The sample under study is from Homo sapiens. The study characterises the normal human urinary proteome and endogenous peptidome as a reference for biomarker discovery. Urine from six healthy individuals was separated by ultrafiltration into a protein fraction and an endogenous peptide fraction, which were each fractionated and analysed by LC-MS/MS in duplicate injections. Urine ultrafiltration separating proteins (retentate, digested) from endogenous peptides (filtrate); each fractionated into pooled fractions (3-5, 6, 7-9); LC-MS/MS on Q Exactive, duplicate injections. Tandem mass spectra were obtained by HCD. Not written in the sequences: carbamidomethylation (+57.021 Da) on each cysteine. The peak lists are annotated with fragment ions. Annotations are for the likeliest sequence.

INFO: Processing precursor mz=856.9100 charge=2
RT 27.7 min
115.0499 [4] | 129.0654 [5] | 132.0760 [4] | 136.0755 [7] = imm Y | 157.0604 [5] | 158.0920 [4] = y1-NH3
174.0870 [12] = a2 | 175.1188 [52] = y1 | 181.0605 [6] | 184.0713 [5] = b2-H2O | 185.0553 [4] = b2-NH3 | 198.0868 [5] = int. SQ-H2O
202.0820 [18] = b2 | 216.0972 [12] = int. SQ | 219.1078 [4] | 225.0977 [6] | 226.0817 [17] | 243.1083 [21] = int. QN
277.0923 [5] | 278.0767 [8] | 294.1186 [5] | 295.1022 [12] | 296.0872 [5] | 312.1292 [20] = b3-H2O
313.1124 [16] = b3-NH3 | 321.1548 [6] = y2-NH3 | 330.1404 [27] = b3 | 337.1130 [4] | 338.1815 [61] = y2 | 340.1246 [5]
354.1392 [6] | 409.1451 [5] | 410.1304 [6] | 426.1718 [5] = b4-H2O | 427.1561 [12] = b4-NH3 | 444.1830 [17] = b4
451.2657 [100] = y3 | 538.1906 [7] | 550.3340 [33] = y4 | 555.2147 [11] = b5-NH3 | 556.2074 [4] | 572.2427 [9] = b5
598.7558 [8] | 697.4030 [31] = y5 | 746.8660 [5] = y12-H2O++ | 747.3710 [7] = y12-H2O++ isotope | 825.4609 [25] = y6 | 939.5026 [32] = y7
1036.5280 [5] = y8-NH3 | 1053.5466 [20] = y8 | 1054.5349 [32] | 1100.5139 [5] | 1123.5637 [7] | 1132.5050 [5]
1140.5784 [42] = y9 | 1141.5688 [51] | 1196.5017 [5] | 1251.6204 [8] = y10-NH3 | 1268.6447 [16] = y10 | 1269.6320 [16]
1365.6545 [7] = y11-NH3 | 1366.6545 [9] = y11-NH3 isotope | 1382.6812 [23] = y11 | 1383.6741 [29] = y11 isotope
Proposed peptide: NSQNQSNNQFVLYR selected as M+1
Confidence in the match: highly likely
Mods: none
Theoretical neutral mass: 1710.8074 Da
Backbone bonds with an ion: 12 of 13
Protein: Kininogen-1 (KNG1, P01042)
Precursor neutral mass: 1711.805 Da (M+1 peak)